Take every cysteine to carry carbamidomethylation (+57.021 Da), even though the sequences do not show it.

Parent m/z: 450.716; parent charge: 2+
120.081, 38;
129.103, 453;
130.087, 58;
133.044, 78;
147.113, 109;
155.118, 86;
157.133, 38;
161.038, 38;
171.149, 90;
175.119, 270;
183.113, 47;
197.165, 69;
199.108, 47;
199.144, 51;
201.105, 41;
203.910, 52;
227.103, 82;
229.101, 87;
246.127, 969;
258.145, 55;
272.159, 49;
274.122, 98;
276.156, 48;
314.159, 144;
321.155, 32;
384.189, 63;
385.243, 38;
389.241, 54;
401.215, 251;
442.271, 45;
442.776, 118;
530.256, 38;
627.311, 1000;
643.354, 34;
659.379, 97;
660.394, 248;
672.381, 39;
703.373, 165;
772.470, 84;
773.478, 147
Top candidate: CLPEPER (near certain)
Elemental formula: C37H61N11O13S
Theoretical neutral mass: 899.4171 Da
Protein: E3 ubiquitin-protein ligase TRIM33 (TRIM33, Q9UPN9)
Residues: 153-159
Measured neutral mass: 899.417 Da
Explained peaks: 627.31: y5 | 246.13: a2 | 175.12: y1 | 401.22: y3 | 314.16: y5 2+ | 274.12: b2 | 227.10: internal PE | 133.04: a1 | 384.19: y3-NH3 | 199.11: internal PE-CO | 530.26: y4

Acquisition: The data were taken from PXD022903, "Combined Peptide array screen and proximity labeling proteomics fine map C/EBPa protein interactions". The sample material stems from Homo sapiens. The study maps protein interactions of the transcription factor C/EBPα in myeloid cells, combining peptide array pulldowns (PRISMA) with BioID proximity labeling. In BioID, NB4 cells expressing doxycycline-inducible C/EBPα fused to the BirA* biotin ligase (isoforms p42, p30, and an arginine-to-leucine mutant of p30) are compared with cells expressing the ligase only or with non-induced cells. Conditions of this sample: strain: NB4; material: cells; extract: neutravidin pulldown of biotinylated proteins; method: BioID, label-free DDA, Q Exactive HF-X. The proteins were cleaved with trypsin. Precursors were fragmented using HCD.